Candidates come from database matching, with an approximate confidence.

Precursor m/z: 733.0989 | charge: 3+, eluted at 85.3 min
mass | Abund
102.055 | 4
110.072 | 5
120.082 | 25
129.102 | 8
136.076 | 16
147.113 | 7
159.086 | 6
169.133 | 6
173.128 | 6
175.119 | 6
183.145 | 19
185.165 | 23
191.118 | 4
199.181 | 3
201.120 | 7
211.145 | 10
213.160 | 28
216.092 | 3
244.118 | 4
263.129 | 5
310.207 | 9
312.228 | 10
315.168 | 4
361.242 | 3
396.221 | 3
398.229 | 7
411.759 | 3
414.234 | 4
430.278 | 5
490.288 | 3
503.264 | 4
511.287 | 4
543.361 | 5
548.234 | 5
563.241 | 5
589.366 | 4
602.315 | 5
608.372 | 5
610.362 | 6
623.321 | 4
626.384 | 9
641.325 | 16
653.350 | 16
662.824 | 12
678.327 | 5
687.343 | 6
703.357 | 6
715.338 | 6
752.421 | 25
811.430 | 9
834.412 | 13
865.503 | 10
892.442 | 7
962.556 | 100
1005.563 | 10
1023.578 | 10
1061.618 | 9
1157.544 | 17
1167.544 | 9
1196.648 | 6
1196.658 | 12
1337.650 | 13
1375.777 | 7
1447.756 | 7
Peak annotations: 147.113 is y1, 361.242 is y3, 490.288 is y4, 653.350 is y5, 752.421 is y6, 865.503 is y7, 962.556 is y8, 1061.618 is y9, 1375.777 is y12, 213.160 is b2, 312.228 is b3, 626.384 is b6, 1023.578 is b10, 129.102 is y1-H2O, 608.372 is b6-H2O, 1005.563 is b10-H2O, 185.165 is a2, 211.145 is internal PI, 315.168 is internal ISN, 414.234 is internal VISN, 511.287 is internal PVNSL, 602.315 is internal PIVYE, 102.055 is imm E, 136.076 is imm Y
Best candidate: VLVISNPVNSLVPIVYETLK
Conf.: almost certain
Alternative assignments: nothing close
PTMs: none
Theoretical neutral mass: 2196.2770 Da
Mass error: -0.9 ppm
Intensity explained: 52%
Backbone bonds with an ion: 13 of 19
Neutral mass: 2196.275 Da
Residues the ladder does not order: V1-L2, I4-N6, P7-V8, N9-S10, T18-L19

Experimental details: For digestion, trypsin was used.